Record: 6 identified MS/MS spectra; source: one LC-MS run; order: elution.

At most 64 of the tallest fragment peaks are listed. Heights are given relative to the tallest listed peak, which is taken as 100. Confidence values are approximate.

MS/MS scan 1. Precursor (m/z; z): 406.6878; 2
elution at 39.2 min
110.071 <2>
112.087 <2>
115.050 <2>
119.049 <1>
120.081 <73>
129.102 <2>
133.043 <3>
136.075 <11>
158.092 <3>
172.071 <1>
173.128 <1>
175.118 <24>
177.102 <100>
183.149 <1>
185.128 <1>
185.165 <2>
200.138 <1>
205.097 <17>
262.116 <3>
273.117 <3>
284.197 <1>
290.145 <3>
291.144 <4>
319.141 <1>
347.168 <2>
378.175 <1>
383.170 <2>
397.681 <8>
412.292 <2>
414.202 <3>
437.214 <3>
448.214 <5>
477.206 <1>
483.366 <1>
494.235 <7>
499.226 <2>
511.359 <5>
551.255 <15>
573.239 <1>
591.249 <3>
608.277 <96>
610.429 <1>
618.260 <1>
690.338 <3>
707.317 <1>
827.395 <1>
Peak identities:
175.118  y1
290.145  y2
437.214  y3
494.235  y4
551.255  y5
608.277  y6
378.175  y7^2+
205.097  b2
262.116  b3
319.141  b4
158.092  y1-NH3
273.117  y2-NH3
477.206  y4-NH3
591.249  y6-NH3
177.102  a2
291.144  a4
397.681  prec-H2O^2+
115.050  internal GG
172.071  internal GGG
112.087  imm. R-NH3
120.081  imm. F
Rank 1: GFGGGFDR
ID confidence: almost certain, 99%
Precursor mass error: -0.3 ppm

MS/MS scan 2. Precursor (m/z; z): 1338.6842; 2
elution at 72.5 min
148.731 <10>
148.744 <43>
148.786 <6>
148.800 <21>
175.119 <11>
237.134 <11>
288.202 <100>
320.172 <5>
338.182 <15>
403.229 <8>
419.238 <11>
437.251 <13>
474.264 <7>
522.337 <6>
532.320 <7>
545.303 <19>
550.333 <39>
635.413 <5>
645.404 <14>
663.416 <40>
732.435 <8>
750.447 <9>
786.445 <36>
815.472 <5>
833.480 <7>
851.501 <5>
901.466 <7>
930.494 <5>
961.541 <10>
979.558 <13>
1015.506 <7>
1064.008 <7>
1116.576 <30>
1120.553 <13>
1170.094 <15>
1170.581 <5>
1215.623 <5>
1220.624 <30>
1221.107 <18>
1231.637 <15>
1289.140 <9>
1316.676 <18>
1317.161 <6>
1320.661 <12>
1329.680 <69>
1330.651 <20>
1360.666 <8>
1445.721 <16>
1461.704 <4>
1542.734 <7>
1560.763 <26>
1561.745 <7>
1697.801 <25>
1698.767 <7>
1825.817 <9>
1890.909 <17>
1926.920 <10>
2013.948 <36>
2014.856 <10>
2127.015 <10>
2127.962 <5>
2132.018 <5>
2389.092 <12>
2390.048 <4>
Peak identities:
175.119  y1
288.202  y2
403.229  y3
474.264  y4
545.303  y5
786.445  y7
901.466  y8
1015.506  y9
1116.576  y10
1215.623  y11
1316.676  y12
1445.721  y13
1560.763  y14
1697.801  y15
1926.920  y17
2013.948  y18
2127.015  y19
1064.008  y19^2+
1120.553  y20^2+
1170.094  y21^2+
1220.624  y22^2+
1289.140  y23^2+
237.134  b2
338.182  b3
437.251  b4
550.333  b5
663.416  b6
750.447  b7
851.501  b8
979.558  b9
1231.637  b11
1360.666  b12
1461.704  b13
1890.909  b17
1542.734  y14-H2O
320.172  b3-H2O
419.238  b4-H2O
532.320  b5-H2O
645.404  b6-H2O
732.435  b7-H2O
833.480  b8-H2O
961.541  b9-H2O
522.337  a5
1329.680  prec-H2O^2+
Rank 1: VHTVLISTQHDETVTNDQIAADLR
ID confidence: almost certain, 99%
Precursor mass error: +0.9 ppm

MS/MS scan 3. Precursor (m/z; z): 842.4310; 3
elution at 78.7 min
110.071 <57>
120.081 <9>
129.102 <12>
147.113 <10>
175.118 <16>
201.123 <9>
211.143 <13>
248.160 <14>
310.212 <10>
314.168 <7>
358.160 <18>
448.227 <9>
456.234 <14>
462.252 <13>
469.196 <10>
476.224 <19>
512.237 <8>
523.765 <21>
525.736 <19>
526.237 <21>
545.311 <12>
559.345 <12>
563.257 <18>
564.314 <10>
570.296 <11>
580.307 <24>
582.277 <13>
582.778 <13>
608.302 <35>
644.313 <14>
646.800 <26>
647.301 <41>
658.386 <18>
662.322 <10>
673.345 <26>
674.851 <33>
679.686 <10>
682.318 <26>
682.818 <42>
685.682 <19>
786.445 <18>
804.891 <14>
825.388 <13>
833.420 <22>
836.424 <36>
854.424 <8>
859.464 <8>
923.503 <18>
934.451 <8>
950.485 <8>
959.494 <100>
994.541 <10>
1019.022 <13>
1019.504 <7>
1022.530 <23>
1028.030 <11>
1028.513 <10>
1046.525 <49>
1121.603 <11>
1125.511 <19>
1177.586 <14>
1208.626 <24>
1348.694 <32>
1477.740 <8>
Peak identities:
175.118  y1
658.386  y6
786.445  y7
923.503  y8
462.252  y8^2+
994.541  y9
1348.694  y12
674.851  y12^2+
1477.740  y13
804.891  y14^2+
854.424  y15^2+
959.494  y17^2+
1028.030  y18^2+
358.160  b3
608.302  b5
1177.586  b10
934.451  b16^2+
1019.504  b18^2+
950.485  y17-H2O^2+
1019.022  y18-H2O^2+
201.123  a2
580.307  a5
836.424  prec-H2O^3+
211.143  internal PL
310.212  internal PLV
314.168  internal EAI
563.257  internal PEQAH
570.296  internal PLVME
110.071  imm. H
Rank 1: EVELHPLVMEPEQAHQLGEAIR
ID confidence: almost certain, 99%
Precursor mass error: -1.3 ppm

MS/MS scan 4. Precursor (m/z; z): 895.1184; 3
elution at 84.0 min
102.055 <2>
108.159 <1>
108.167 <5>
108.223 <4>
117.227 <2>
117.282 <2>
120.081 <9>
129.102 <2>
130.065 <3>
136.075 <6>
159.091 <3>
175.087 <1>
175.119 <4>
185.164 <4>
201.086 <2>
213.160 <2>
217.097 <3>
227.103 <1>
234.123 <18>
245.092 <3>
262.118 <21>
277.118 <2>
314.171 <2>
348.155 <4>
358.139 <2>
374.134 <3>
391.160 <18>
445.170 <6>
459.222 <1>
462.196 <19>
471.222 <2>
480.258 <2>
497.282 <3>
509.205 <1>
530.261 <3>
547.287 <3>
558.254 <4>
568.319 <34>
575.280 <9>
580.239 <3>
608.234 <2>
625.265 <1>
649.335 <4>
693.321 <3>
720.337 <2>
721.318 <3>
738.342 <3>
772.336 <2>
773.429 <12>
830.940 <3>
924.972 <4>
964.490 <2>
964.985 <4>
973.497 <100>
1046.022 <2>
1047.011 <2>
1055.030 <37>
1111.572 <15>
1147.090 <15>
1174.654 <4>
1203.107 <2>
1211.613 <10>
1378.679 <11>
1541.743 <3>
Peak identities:
175.119  y1
497.282  y4
568.319  y5
1174.654  y11
773.429  y15^2+
830.940  y16^2+
924.972  y18^2+
973.497  y19^2+
1055.030  y20^2+
1111.572  y21^2+
1147.090  y22^2+
1211.613  y23^2+
262.118  b2
391.160  b3
462.196  b4
575.280  b5
738.342  b6
480.258  y4-NH3
964.490  y19-H2O^2+
964.985  y19-NH3^2+
1046.022  y20-H2O^2+
1203.107  y23-NH3^2+
245.092  b2-NH3
374.134  b3-NH3
445.170  b4-NH3
558.254  b5-NH3
720.337  b6-H2O
721.318  b6-NH3
234.123  a2
547.287  a5
201.086  internal EA
277.118  internal FE
314.171  internal EAL
348.155  internal FEA
102.055  imm. E
120.081  imm. F
136.075  imm. Y
Rank 1: NFEALYPGMDSAGRPPLALDAPPQR
ID confidence: almost certain, 99%
Precursor mass error: +4.1 ppm

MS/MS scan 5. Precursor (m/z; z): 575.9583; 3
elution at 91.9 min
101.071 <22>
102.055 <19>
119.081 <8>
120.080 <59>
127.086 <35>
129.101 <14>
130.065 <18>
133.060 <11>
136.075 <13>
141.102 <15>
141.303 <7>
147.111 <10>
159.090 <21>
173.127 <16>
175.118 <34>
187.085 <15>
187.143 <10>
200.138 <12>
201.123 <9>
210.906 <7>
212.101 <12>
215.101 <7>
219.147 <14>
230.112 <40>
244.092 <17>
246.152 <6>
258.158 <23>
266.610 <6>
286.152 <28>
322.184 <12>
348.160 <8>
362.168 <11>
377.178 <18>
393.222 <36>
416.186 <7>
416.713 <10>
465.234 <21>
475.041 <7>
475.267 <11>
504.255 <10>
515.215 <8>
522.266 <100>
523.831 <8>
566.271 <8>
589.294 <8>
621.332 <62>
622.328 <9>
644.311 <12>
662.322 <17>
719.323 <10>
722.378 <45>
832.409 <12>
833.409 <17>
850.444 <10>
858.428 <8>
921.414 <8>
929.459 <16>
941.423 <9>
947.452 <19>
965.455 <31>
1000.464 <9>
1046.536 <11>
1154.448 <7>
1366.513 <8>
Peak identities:
175.118  y1
322.184  y2
393.222  y3
522.266  y4
621.332  y5
722.378  y6
850.444  y7
965.455  y8
286.152  b2
662.322  b5
504.255  y4-H2O
833.409  y7-NH3
416.713  y7-H2O^2+
947.452  y8-H2O
1046.536  y9-H2O
644.311  b5-H2O
258.158  a2
173.127  internal TV-CO
201.123  internal TV
212.101  internal TQ-H2O
215.101  internal VD
230.112  internal TQ
244.092  internal DQ
362.168  internal FVD
377.178  internal TQF
101.071  imm. Q
102.055  imm. E
120.080  imm. F
159.090  imm. W
Rank 1: VWTQFVDQTVEAFR
ID confidence: almost certain, 99%
Precursor mass error: +0.5 ppm

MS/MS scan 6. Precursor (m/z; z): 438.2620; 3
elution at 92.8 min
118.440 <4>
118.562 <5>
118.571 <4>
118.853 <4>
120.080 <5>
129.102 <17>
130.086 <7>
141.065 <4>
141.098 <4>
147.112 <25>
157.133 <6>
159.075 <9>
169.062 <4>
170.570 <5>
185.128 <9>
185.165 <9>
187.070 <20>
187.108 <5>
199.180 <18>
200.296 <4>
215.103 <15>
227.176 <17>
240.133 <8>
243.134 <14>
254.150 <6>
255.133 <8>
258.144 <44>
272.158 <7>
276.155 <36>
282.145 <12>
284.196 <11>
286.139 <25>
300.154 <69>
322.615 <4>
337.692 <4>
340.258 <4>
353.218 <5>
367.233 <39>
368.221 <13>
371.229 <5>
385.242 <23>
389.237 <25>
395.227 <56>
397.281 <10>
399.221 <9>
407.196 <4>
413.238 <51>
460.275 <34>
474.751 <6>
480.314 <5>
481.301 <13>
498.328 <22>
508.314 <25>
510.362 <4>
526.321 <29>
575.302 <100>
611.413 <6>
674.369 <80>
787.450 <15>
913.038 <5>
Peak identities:
147.112  y1
276.155  y2
389.237  y3
460.275  y4
575.302  y5
674.369  y6
337.692  y6^2+
787.450  y7
187.070  b2
300.154  b3
413.238  b4
526.321  b5
129.102  y1-H2O
130.086  y1-NH3
258.144  y2-H2O
371.229  y3-H2O
169.062  b2-H2O
282.145  b3-H2O
395.227  b4-H2O
508.314  b5-H2O
159.075  a2
272.158  a3
385.242  a4
498.328  a5
157.133  internal AI-CO
185.128  internal AI
187.108  internal VD-CO
199.180  internal LI-CO
215.103  internal VD
227.176  internal LI
243.134  internal IE
284.196  internal GLI
286.139  internal VDA
340.258  internal LIL
397.281  internal GLIL
399.221  internal LVDA
Rank 1: EGLILLVDAIEK
ID confidence: almost certain, 99%
Precursor mass error: -0.6 ppm

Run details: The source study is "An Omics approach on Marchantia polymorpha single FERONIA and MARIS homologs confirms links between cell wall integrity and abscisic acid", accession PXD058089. The biological material was derived from Marchantia polymorpha. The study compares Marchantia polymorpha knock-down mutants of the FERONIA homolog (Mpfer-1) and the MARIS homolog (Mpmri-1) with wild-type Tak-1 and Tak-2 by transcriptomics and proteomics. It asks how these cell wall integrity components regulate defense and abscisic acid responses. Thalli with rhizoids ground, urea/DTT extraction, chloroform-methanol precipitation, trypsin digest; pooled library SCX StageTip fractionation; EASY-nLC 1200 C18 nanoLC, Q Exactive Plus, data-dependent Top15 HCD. Experimental condition: run type: fraction series; material: thallus with rhizoids; pooled conditions: Tak-1, Tak-2, Mpfer-1, Mpmri-1; extract: strong cation exchange fractionation; fraction: SCX fraction 8. Digestion of the proteins employed trypsin. The spectra come from Q Exactive Plus, and fragmentation was by HCD.